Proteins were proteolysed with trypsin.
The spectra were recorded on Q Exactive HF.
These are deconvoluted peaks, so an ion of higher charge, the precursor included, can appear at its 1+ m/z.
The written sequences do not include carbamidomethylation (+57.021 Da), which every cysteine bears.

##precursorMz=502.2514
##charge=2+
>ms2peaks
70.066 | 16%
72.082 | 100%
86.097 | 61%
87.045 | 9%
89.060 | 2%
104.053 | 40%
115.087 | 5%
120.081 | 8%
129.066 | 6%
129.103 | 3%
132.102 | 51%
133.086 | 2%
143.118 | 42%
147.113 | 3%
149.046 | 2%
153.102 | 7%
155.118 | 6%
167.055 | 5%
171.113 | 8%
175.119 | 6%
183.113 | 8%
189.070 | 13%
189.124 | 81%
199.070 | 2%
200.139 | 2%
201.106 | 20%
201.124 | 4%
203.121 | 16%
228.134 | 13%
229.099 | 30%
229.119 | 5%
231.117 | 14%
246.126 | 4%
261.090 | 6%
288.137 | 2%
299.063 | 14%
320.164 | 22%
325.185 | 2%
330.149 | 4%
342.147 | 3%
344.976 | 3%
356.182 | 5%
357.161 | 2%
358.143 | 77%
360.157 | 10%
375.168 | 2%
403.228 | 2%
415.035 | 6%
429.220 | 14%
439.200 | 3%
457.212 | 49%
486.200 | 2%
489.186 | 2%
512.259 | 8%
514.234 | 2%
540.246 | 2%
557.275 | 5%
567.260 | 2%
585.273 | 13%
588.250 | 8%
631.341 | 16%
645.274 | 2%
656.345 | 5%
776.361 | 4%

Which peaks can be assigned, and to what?
70.066 is immonium P, 72.082 is immonium V, 86.097 is immonium L/I, 104.053 is immonium M, 129.066 is b2, 132.102 is y1, 171.113 is y2-H2O, 189.070 is internal MG, 189.124 is y2, 200.139 is a3, 201.106 is internal PM-CO, 201.124 is internal EV-CO, 203.121 is internal VM-CO, 228.134 is b3, 229.099 is internal PM, 229.119 is internal EV, 231.117 is internal VM, 261.090 is internal ME, 288.137 is internal VMG, 320.164 is y3, 325.185 is b4, 342.147 is internal MEV-H2O, 358.143 is internal PME, 360.157 is internal MEV, 457.212 is internal VPME, 557.275 is a6, 567.260 is b6-H2O, 585.273 is b6, 588.250 is internal PMEVM, 645.274 is internal PMEVMG, 776.361 is y7

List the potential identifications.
{"AGVPMEVMGL": 0.99}